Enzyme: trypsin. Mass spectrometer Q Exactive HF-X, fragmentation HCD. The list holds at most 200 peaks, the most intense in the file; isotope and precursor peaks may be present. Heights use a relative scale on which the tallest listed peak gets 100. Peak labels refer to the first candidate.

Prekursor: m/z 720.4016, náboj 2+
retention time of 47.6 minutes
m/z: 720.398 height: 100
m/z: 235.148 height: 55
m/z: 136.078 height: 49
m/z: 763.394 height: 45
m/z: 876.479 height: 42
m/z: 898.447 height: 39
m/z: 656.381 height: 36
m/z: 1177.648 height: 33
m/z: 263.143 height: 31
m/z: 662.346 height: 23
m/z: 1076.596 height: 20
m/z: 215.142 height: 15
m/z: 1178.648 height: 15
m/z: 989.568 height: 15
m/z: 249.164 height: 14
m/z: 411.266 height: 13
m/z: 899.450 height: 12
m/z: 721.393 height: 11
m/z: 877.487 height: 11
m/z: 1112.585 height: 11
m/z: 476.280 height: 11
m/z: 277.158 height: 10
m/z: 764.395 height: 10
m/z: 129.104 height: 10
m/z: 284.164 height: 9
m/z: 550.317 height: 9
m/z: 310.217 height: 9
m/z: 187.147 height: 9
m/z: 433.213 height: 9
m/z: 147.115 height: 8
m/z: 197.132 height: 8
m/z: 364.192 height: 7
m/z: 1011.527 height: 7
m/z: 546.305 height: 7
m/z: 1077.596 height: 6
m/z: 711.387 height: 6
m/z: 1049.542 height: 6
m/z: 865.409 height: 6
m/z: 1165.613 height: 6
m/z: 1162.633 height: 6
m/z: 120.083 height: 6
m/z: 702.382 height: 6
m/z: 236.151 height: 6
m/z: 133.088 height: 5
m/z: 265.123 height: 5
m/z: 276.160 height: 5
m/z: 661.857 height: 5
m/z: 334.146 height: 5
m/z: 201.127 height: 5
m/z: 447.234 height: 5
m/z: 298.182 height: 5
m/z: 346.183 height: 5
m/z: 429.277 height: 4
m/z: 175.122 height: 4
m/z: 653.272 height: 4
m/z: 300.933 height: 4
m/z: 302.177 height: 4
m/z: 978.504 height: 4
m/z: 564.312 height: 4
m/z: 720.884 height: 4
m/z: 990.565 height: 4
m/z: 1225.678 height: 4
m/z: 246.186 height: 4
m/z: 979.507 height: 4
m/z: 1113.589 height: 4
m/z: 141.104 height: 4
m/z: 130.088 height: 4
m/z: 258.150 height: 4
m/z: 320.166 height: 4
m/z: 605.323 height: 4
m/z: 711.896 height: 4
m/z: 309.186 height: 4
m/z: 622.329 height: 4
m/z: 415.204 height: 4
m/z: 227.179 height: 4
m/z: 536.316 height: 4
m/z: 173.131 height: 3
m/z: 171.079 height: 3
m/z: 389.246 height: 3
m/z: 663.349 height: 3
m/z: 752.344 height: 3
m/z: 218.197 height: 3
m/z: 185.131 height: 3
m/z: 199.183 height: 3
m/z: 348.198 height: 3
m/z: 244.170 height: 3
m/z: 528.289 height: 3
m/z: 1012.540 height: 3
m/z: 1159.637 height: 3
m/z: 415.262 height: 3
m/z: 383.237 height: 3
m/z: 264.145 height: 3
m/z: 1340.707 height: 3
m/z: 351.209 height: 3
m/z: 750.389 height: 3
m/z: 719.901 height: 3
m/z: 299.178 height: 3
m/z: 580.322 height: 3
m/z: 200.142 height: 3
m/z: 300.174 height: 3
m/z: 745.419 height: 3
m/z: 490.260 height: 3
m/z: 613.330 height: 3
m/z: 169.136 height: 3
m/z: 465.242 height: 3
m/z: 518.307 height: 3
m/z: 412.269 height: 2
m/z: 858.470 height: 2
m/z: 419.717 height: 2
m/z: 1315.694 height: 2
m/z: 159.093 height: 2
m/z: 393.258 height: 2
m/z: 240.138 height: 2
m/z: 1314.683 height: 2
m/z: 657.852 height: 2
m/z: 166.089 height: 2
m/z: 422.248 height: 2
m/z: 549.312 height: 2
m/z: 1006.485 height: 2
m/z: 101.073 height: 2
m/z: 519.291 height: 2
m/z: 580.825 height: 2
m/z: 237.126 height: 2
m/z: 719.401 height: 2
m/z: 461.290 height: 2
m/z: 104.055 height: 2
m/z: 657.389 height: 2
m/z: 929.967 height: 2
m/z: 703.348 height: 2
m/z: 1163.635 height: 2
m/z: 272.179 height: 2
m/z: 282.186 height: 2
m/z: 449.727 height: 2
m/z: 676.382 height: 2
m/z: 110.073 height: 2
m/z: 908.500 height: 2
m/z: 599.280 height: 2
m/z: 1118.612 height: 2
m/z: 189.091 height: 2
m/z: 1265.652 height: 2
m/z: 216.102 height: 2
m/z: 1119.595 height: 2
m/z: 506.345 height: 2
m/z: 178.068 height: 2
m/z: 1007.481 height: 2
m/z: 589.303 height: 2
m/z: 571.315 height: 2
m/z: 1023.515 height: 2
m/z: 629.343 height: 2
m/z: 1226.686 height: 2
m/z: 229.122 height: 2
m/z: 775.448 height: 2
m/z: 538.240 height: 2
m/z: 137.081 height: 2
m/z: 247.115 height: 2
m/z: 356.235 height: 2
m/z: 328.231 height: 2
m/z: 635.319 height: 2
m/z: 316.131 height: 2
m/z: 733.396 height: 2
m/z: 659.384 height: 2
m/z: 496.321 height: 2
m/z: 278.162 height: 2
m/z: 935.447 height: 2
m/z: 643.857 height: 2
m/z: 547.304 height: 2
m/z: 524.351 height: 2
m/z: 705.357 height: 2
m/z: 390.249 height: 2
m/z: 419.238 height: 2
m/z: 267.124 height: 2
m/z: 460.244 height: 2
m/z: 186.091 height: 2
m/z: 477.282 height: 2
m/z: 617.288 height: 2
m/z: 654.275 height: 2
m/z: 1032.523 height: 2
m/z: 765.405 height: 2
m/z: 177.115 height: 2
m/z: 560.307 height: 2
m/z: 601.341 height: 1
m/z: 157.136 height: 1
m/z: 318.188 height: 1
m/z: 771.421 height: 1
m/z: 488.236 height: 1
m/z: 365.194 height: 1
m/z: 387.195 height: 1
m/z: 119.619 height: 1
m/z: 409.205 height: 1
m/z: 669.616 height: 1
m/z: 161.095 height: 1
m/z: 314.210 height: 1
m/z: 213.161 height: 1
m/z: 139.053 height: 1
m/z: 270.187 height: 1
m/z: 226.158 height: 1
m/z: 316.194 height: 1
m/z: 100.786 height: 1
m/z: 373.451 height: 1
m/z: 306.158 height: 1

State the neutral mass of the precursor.
1438.789 Da, which is the difference m/z − 1.00728 multiplied by 2.

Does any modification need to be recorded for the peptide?
No, none to report.

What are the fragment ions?
147.115  y1
276.160  y2
389.246  y3
476.280  y4
605.323  y5
662.346  y6
763.394  y7
876.479  y8
989.568  y9
1076.596  y10
1177.648  y11
1340.707  y12
263.143  b2
364.192  b3
564.312  b5
129.104  y1-H2O
130.088  y1-NH3
258.150  y2-H2O
858.470  y8-H2O
1159.637  y11-H2O
580.322  y11-H2O^2
661.857  y12-H2O^2
346.183  b3-H2O
433.213  b4-H2O
546.305  b5-H2O
659.384  b6-H2O
235.148  a2
536.316  a5
711.387  parent-H2O^2
720.398  parent^2
161.095  internal-TS-CO
171.079  internal-TS-H2O
173.131  internal-SL-CO
187.147  internal-IT-CO
189.091  internal-TS
197.132  internal-IT-H2O
199.183  internal-LI-CO
201.127  internal-SL
215.142  internal-IT
227.179  internal-LI
237.126  internal-YT-CO
265.123  internal-YT
284.164  internal-TSL-H2O
302.177  internal-TSL
314.210  internal-SLI
387.195  internal-GESL
415.262  internal-TSLI
465.242  internal-YTSL
136.078  Y immonium
137.081  Y immonium iso1
236.151  a2 iso1
264.145  b2 iso1
365.194  b3 iso1
390.249  y3 iso1
477.282  y4 iso1
547.304  b5-H2O iso1
580.825  y11-H2O^2 iso1
663.349  y6 iso1
711.896  parent-H2O^2 iso1
764.395  y7 iso1
765.405  y7 iso2
877.487  y8 iso1
990.565  y9 iso1
1077.596  y10 iso1
1178.648  y11 iso1

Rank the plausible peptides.
VYTSLITGESLEK
Posterior probability: 0.90

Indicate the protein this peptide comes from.
Putative HTH-type transcriptional repressor, lacI family protein (BTBSAS_30008, A0A2X0R3Q7, Brochothrix thermosphacta), residues 308 to 320 (other genes whose proteins hold it: 1).

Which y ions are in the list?
y1, y2, y3, y4, y5, y6, y7, y8, y9, y10, y11 and y12.

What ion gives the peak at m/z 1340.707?
Ion y12 is the peak at m/z 1340.707: the last 12 residues (YTSLITGESLEK), charge 1+.

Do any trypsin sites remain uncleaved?
Zero.